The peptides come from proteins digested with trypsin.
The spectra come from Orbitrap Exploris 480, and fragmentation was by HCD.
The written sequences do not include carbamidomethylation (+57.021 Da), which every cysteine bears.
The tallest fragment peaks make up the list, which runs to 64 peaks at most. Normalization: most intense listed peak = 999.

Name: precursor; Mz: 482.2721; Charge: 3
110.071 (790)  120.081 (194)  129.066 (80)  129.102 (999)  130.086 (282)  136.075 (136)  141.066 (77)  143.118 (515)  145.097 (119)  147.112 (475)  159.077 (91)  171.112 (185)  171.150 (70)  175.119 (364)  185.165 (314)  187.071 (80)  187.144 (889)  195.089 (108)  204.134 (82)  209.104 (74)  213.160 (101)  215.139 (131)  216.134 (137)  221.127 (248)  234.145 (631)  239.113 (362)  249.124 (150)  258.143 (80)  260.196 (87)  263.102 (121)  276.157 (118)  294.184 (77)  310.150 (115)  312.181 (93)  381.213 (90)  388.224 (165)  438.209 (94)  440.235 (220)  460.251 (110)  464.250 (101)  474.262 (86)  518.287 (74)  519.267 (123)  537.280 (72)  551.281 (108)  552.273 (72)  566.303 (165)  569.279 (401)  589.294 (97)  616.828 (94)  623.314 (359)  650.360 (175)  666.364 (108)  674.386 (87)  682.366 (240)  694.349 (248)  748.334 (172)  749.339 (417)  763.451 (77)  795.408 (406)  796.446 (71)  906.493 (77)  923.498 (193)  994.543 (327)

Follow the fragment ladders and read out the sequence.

The precursor ion at m/z 482.2721 carries charge 3+, so its neutral mass is 1443.794 Da.

y series read C-terminus first; origin at water plus a proton (19.018):
y1 175.119: +156.101 = R
y2 312.181: +137.062 = H
y3 440.235: +128.054 = Q
y4 569.279: +129.044 = E
y5 682.366: +113.087 = L/I
y7 923.498: +241.132 = a gap, perhaps L/I + Q
y8 994.543: +71.045 = A
Interval from the last y ion to the full peptide (MH+): 450.26 = residues left unassigned

b ions, from the N-terminus, starting at a proton (1.007):
b2 213.160: +212.153 = a gap, perhaps L/I + V
b(n) 650.360: +437.200 = residues left unassigned
b(n) 763.451: +113.091 = L/I

Given the precursor mass, the b ion at 213.160 and the y ion at 994.543 break bonds that are 238.11 apart: a gap, perhaps H + T
Given the precursor mass, the b ion at 650.360 and the y ion at 923.498 break bonds that are 128.05 apart: Q

Combined: {212.153}{238.11}AQLLEQHR. These steps give only the mass of each gap. L is written for L/I.

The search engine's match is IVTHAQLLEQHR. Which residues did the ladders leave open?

The gap of 212.153 is IV, calculated 212.152.
The gap of 238.11 is TH, calculated 238.107.
Total: 1443.795 Da calculated, 1443.794 Da from the precursor.

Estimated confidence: 99%
Fragment assignments: y1 +R 175.119, y2 +H 312.181, y3 +Q 440.235, y4 +E 569.279, y5 +L 682.366, y7 +QL 923.498, y8 +A 994.543, y9^2+ +H 566.303, y10^2+ +T 616.828, y11^2+ +V 666.364, b2 +IV 213.160, b6 650.360, b7 +L 763.451, a2 185.165, internal THA 310.150, internal THAQ 438.209, imm(H) 110.071